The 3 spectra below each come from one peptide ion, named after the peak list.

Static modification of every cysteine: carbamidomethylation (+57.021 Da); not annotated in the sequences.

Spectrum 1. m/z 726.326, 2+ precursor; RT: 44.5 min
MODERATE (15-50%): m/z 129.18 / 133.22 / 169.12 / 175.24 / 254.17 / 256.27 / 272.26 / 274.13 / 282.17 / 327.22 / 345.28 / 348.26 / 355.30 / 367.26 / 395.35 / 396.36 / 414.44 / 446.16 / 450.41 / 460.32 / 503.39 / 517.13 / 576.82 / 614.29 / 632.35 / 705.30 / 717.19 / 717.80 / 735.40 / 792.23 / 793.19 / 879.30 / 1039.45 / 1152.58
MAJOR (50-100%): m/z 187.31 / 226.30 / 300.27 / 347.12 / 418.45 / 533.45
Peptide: EGILCSGSDDGSVR, very high
Peak identities:
* 169.12 = b(2)-18
* 175.24 = y(1)
* 187.31 = b(2)
* 256.27 = y(2)-18
* 272.26 = a(3)
* 274.13 = y(2)
* 282.17 = b(3)-18
* 300.27 = b(3)
* 395.35 = b(4)-18
* 418.45 = y(4)
* 533.45 = y(5)
* 576.82 = y(11)^2
* 632.35 = a(6)
* 735.40 = y(7)
* 792.23 = y(8)
* 793.19 = y(8) iso1
* 879.30 = y(9)
* 1039.45 = y(10)
* 1152.58 = y(11)

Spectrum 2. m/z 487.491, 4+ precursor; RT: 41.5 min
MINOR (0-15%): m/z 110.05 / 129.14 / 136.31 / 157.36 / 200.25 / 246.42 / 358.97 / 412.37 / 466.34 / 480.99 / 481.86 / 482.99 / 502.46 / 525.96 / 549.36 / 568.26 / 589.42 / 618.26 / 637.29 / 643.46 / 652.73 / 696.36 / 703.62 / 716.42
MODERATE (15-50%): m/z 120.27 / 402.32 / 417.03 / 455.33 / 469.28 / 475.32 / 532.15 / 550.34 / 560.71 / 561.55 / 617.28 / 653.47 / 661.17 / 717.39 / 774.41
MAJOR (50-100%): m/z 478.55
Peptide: QLLCGAAIGTHEDDKYR, high
Peak identities:
* 110.05 = H immonium
* 466.34 = y(3)
* 478.55 = y(13)^3
* 481.86 = y(7)^2
* 532.15 = y(8)^2
* 560.71 = y(9)^2
* 617.28 = y(10)^2 or b(12)-18^2
* 643.46 = b(6)
* 652.73 = y(11)^2
* 696.36 = y(5)

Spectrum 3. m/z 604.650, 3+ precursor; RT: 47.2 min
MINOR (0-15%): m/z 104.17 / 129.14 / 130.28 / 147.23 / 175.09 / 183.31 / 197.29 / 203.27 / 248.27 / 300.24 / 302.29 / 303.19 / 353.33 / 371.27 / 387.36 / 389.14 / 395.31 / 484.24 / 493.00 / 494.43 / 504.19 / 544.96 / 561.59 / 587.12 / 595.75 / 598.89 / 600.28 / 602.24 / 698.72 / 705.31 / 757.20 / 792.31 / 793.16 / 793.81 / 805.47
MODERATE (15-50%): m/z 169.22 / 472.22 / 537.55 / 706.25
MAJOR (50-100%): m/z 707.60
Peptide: MAPVPLDDSNRPASLTK, high
Peak identities:
* 129.14 = y(1)-18
* 147.23 = y(1)
* 175.09 = a(2)
* 203.27 = b(2)
* 248.27 = y(2)
* 300.24 = b(3)
* 472.22 = y(13)^3
* 537.55 = y(15)^3
* 544.96 = y(10)^2
* 602.24 = y(11)^2
* 706.25 = b(7)-18
* 707.60 = y(13)^2
* 757.20 = y(14)^2
* 805.47 = y(15)^2

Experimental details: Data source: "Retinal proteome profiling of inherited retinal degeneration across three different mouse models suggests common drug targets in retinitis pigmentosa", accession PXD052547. Derived from Mus musculus. Experimental condition: material: retina; genotype: RhoP23H/WT heterozygous; health: retinitis pigmentosa model (autosomal dominant). Cleaved with trypsin. Data were collected with HCD fragmentation on Orbitrap Fusion Lumos. Fragments were measured at unit resolution, so match them within 0.5 m/z.